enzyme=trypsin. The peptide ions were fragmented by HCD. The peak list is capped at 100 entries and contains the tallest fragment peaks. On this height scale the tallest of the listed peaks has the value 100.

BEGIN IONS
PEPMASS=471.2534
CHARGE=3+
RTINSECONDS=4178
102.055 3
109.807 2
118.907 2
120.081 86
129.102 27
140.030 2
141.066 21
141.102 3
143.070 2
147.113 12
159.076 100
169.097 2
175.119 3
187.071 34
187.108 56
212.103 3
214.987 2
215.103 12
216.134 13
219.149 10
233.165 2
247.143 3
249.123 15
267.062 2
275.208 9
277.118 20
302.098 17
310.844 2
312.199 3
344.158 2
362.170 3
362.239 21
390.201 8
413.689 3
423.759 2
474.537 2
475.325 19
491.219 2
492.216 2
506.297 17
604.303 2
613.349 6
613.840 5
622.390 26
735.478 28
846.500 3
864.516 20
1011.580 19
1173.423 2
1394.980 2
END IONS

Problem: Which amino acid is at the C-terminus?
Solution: K, that is, lysine.

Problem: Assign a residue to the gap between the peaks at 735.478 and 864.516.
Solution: The two peaks differ by 129.038; this matches glutamate (E), residue mass 129.043.

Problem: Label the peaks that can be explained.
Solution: y_1 +K (147.11); y_2 +K (275.21); y_3 +S (362.24); y_4 +L (475.33); y_5 +F (622.39); y_6 +L (735.48); y_7 +E (864.52); y_8 +F (1011.58); y_8^2 (506.30); y_10^2 +DV (613.35); b_2 +DA (187.07); b_3 +D (302.10); y_1-H2O (129.10); y_7-H2O (846.50); y_7-H2O^2 (423.76); a_2 (159.08); internal DV-CO (187.11); internal DV (215.10); internal SK (216.13); internal VF-CO (219.15); internal VF (247.14); internal FE-CO (249.12); internal FE (277.12); internal DVF (362.17); internal FEL (390.20); immonium E (102.06); immonium F (120.08)

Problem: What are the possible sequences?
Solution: DADVFELFLSKK
Estimated probability: 0.99